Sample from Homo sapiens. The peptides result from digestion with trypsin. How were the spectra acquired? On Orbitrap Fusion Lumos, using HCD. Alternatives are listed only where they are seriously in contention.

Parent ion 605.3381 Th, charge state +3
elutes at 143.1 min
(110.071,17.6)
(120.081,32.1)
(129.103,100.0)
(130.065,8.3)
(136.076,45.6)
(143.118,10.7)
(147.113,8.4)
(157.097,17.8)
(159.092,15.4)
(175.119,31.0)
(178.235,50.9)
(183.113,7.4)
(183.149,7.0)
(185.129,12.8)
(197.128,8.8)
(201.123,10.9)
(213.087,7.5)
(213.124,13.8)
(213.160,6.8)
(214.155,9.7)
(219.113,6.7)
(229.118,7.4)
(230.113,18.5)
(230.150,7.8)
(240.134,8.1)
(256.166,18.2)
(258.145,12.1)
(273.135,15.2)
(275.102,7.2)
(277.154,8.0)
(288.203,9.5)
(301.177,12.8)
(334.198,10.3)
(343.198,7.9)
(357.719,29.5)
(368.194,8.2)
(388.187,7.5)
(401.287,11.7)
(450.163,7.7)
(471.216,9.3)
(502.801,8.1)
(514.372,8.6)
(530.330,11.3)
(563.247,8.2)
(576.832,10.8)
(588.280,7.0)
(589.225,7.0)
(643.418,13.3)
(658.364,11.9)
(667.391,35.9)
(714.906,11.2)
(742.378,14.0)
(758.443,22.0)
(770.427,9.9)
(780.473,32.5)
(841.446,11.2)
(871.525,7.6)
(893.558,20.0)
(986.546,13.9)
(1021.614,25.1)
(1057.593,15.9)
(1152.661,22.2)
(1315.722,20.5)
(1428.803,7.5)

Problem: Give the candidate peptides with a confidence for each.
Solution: (cam)-VTQLYMQLLHEIIR
Confidence: 85%
Close rivals: another sequence or form [15%]

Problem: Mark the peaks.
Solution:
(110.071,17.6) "immonium H"
(120.081,32.1) "unknown"
(129.103,100.0) "a1"
(130.065,8.3) "unknown"
(136.076,45.6) "immonium Y"
(143.118,10.7) "unknown"
(147.113,8.4) "unknown"
(157.097,17.8) "b1"
(159.092,15.4) "unknown"
(175.119,31.0) "y1"
(178.235,50.9) "unknown"
(183.113,7.4) "unknown"
(183.149,7.0) "unknown"
(185.129,12.8) "unknown"
(197.128,8.8) "unknown"
(201.123,10.9) "unknown"
(213.087,7.5) "unknown"
(213.124,13.8) "unknown"
(213.160,6.8) "unknown"
(214.155,9.7) "unknown"
(219.113,6.7) "unknown"
(229.118,7.4) "unknown"
(230.113,18.5) "int. TQ"
(230.150,7.8) "a2"
(240.134,8.1) "b2-18"
(256.166,18.2) "unknown"
(258.145,12.1) "b2"
(273.135,15.2) "unknown"
(275.102,7.2) "unknown"
(277.154,8.0) "int. LY"
(288.203,9.5) "y2"
(301.177,12.8) "unknown"
(334.198,10.3) "y5(2+)"
(343.198,7.9) "int. TQL"
(357.719,29.5) "unknown"
(368.194,8.2) "b3-18"
(388.187,7.5) "unknown"
(401.287,11.7) "y3"
(450.163,7.7) "unknown"
(471.216,9.3) "unknown"
(502.801,8.1) "y8-17(2+)"
(514.372,8.6) "unknown"
(530.330,11.3) "y4"
(563.247,8.2) "unknown"
(576.832,10.8) "y9(2+)"
(588.280,7.0) "unknown"
(589.225,7.0) "unknown"
(643.418,13.3) "unknown"
(658.364,11.9) "y10(2+)"
(667.391,35.9) "y5"
(714.906,11.2) "y11(2+)"
(742.378,14.0) "unknown"
(758.443,22.0) "unknown"
(770.427,9.9) "y12-17(2+)"
(780.473,32.5) "y6"
(841.446,11.2) "unknown"
(871.525,7.6) "unknown"
(893.558,20.0) "y7"
(986.546,13.9) "unknown"
(1021.614,25.1) "y8"
(1057.593,15.9) "unknown"
(1152.661,22.2) "y9"
(1315.722,20.5) "y10"
(1428.803,7.5) "y11"

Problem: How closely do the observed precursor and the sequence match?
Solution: m/z calculated: 605.3380. Resulting error: +0.2 ppm.

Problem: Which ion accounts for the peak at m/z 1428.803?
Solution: m/z 1428.803 represents y11, namely the last 11 residues (LYMQLLHEIIR), charge 1+.

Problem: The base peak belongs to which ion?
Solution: m/z 129.103 is due to a1, that is, the first residue (V), charge 1+, minus CO.

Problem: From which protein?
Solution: Angiopoietin-related protein 1 (ANGPTL1, O95841), residues 130 to 143; it is shared, with other genes numbering 1.